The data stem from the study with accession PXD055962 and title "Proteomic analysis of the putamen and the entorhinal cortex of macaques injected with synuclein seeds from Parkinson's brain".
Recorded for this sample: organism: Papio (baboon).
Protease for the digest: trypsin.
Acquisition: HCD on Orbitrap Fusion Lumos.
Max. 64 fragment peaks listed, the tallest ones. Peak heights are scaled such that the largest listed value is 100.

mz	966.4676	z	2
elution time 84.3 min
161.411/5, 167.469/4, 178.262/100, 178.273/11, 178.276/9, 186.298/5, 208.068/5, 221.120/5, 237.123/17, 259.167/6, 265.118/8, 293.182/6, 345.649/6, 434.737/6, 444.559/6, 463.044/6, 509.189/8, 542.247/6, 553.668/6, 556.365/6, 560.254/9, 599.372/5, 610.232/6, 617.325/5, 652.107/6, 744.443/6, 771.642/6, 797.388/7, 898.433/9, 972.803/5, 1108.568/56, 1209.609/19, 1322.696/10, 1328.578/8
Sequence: TYTDELTPIESAMSVFK 0.90
Mods: none
Measured neutral mass: 1930.921 Da
Fragment annotation:
237.12 → a2
265.12 → b2
509.19 → internal-YTDE
610.23 → b5
898.43 → y8
1108.57 → y10
1209.61 → y11
1322.70 → y12